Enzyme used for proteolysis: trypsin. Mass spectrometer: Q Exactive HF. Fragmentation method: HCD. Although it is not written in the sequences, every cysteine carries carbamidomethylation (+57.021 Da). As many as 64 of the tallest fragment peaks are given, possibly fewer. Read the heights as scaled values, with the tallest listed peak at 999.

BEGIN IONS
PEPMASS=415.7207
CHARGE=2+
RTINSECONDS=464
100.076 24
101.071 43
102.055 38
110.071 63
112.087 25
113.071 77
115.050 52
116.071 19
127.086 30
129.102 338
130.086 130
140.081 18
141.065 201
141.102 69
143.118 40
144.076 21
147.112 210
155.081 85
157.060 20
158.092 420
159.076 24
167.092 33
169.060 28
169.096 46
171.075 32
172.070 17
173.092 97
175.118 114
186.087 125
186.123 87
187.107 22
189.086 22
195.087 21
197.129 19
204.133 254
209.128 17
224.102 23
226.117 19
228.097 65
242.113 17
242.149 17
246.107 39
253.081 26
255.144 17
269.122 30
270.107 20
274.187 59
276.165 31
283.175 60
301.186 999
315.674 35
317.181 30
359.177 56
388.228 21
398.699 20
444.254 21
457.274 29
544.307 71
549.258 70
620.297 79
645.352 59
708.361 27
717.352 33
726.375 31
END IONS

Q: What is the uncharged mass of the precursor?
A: A neutral mass of 829.427 Da follows from (m/z − 1.00728) × 2.

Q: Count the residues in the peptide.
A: The peptide has 9 residues.

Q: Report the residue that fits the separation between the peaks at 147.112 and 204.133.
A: It works out to 57.021, which fits glycine (G) (residue mass 57.021).

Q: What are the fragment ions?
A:
ion	m/z
y3	301.186
a2	158.092
y1-H2O	129.102
y2	204.133
y1	147.112
y1-NH3	130.086
b2	186.087
internal AT	173.092
y2-H2O	186.123
internal PG	155.081
y6	544.307
internal TSG-H2O	228.097
y3-H2O	283.175
y7	645.352
internal TSG	246.107
internal TS-H2O	171.075
b3-H2O	269.122
internal PG-CO	127.086
y5	457.274
b2-NH3	169.060
y2-NH3	187.107
internal TS	189.086
b3-NH3	270.107
internal VP	197.129

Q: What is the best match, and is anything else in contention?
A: {"NATSGVPGK": "secure, 99%"}

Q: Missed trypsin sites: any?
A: Missed sites: 0.

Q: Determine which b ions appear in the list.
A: b2.

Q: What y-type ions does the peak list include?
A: y1, y2, y3, y5, y6 and y7.

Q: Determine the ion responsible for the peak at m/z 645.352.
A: For m/z 645.352, the assignment is y7: the last 7 residues (TSGVPGK), charge 1+.